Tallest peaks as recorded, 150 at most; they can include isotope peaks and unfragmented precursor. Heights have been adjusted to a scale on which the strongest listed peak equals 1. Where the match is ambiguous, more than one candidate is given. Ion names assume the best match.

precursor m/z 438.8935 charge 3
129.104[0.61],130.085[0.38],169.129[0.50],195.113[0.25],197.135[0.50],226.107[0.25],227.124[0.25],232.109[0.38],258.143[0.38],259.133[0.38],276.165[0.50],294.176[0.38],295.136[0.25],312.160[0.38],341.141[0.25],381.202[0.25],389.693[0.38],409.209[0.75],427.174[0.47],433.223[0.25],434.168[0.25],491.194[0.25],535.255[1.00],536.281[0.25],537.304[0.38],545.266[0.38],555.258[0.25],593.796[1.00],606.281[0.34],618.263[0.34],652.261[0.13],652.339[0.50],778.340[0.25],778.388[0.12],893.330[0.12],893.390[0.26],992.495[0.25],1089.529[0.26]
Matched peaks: y1-H2O 129.104 | y1-NH3 130.085 | int. PP 195.113 | y2-H2O 258.143 | y2-NH3 259.133 | y6^2+ 389.693 | int. PPVD 409.209 | parent-NH3^3+ 433.223 | y4 535.255 | b5 537.304 | y9^2+ 545.266 | y10^2+ 593.796 | b6 652.339 | y6 778.388 | y9 1089.529
Likeliest peptide: KPPVDDKC[+57.0215]VEK [99%]
Mods: carbamidomethylation on C8
Explained intensity: 50%
Protein: glutathione transferase (GSTA5, A0A5F9DW02)

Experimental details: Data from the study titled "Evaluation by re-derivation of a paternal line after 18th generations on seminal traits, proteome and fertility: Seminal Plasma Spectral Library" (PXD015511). Biological source: Oryctolagus cuniculus. Pooled seminal plasma was resolved by 1D SDS-PAGE into 5 slices, in-gel trypsin digested, and analysed by nano-LC (C18, 30 min gradient) on a TripleTOF 5600 in data-dependent acquisition for a spectral library. The sample: strain: paternal line R; material: seminal plasma; extract: 1D SDS-PAGE gel slices, in-gel trypsin digest. Proteolysis was carried out with trypsin. Measurements were performed with TripleTOF 5600 as the instrument.